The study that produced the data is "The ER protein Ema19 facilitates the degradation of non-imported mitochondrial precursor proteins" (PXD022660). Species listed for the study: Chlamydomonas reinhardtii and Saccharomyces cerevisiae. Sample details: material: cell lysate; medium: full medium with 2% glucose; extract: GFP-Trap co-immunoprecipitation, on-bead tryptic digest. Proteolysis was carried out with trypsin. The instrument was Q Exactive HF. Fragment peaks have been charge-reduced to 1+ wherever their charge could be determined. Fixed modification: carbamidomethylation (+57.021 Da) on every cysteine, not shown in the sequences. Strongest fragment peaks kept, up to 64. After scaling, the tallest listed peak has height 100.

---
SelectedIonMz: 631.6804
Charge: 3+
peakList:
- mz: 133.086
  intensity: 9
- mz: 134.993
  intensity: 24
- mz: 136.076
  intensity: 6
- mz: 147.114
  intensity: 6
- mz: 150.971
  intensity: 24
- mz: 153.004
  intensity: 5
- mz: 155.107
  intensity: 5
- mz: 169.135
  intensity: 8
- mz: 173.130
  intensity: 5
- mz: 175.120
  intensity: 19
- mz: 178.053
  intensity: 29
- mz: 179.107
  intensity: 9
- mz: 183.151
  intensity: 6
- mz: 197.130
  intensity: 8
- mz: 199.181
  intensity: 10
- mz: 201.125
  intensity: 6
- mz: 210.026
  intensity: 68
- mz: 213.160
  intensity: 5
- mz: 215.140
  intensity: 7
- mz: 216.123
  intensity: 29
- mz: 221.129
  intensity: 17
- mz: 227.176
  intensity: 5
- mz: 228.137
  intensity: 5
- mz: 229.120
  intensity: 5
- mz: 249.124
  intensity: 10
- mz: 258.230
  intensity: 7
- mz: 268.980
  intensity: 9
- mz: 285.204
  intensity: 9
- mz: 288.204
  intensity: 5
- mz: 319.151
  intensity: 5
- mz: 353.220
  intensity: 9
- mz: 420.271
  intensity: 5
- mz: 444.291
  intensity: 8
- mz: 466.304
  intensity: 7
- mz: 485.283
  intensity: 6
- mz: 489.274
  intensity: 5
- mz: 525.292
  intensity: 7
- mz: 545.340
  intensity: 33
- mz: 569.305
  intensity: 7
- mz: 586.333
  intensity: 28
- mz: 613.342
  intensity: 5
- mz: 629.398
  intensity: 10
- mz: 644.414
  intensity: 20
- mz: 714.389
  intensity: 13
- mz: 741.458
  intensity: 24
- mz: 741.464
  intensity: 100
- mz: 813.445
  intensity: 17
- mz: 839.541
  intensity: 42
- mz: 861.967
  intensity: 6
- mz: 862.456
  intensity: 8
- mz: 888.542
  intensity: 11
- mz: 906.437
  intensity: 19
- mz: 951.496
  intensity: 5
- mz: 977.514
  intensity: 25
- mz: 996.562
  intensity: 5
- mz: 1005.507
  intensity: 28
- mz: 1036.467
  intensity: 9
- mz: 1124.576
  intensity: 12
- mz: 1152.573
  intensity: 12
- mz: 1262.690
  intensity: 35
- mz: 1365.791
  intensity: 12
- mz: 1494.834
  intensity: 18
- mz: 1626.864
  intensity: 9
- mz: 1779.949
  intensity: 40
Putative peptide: IGPMEAIATVFPVTGLVR and a sodium ion in place of a proton (+21.982 Da), position not fixed by the fragments
Posterior probability: 90%
Alternatives: none found
Fragment ions:
175.120	y1
444.291	y4
545.340	y5
644.414	y6
741.464	y7
813.445	y15++
861.967	y16++
888.542	y8
906.437	b9
977.514	a10
1005.507	b10
1124.576	a11
1152.573	b11
1494.834	y14
1779.949	y17